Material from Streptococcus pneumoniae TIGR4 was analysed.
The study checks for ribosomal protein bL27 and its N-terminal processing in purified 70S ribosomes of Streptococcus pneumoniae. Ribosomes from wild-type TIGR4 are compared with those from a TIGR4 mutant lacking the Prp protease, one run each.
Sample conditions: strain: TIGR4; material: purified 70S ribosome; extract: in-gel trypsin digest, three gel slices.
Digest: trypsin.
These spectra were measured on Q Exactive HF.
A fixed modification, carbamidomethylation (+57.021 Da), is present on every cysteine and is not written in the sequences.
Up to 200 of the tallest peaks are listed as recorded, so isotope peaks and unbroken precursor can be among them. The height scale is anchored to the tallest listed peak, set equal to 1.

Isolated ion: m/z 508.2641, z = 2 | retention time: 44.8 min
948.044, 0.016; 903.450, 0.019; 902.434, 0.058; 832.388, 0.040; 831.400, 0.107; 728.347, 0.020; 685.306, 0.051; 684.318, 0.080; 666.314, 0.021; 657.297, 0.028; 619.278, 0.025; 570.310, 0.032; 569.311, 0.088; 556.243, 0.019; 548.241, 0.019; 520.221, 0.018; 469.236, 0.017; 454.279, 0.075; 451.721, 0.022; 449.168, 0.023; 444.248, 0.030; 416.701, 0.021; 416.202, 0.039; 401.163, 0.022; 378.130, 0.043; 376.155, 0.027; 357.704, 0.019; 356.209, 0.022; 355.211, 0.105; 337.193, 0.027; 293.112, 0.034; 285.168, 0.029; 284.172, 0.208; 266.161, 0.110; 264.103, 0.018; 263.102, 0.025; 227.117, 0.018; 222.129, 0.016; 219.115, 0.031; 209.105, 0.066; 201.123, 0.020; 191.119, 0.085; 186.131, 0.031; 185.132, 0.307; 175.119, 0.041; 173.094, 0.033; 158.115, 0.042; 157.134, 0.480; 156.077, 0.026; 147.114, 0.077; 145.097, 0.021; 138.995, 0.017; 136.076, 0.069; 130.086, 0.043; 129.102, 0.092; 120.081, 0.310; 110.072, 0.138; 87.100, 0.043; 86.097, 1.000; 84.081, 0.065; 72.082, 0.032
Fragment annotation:
72.082,imm(V)
84.081,imm(K-NH3)
86.097,imm(L/I)
87.100,imm(L/I) isotope
110.072,imm(H)
120.081,imm(F)
129.102,y1-H2O
130.086,y1-NH3
147.114,y1
157.134,a2
185.132,b2
191.119,int AF-CO
209.105,int AH
219.115,int AF
263.102,int FD
266.161,y2-H2O
284.172,y2
355.211,y3
378.130,int FDD
416.202,y7^2+
416.701,y7^2+ isotope
449.168,int AFDD
451.721,y8^2+
454.279,y4
569.311,y5
570.310,y5 isotope
666.314,y6-H2O
684.318,y6
831.400,y7
902.434,y8
Likeliest peptide: IAFDDVAHK
Estimated confidence: 99%
Modified residues: none; Elemental formula: C46H70N12O14; Calculated mass: 1014.5134 Da; Error: +0.2 ppm; Cleavages seen: 8 of 8; From protein: Homoserine dehydrogenase (hom, A0A0H2UQH0); Protein's organism: Streptococcus pneumoniae; Precursor neutral mass: 1014.514 Da; Stretches of unproven order: none